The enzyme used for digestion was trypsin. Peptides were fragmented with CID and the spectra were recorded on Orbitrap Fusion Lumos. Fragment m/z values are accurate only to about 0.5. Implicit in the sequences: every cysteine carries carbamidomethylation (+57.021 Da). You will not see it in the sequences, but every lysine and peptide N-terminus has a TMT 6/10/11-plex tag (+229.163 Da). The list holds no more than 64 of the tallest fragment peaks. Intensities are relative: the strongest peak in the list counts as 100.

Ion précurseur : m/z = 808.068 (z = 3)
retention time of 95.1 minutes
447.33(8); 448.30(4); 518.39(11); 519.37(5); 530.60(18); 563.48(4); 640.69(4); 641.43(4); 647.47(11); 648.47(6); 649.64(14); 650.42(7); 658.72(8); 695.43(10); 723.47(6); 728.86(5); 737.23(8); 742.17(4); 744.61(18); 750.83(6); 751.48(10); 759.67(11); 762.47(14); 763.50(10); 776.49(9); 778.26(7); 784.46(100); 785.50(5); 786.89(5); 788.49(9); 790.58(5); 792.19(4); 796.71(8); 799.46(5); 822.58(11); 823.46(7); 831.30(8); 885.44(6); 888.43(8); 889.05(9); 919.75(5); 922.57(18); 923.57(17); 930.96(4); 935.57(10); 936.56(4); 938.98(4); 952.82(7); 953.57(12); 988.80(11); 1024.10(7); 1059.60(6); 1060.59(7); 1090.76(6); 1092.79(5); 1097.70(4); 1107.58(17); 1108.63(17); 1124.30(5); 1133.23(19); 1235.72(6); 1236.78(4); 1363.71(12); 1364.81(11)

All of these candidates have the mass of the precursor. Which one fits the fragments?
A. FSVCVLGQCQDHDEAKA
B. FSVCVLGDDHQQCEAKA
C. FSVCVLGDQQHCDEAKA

Answer: C

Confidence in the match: confident
Assigned peaks:
447.33: y2
518.39: y3
647.47: y4
762.47: y5
922.57: y6
1059.60: y7
744.61: y11++
563.48: b3
723.47: b4
822.58: b5
935.57: b6
1107.58: b8
1235.72: b9
1363.71: b10
750.83: b11++
888.43: b13++
988.80: b15++
695.43: a4
519.37: y3 M+1
648.47: y4 M+1
823.46: b5 M+1
936.56: b6 M+1
1236.78: b9 M+1
1364.81: b10 M+1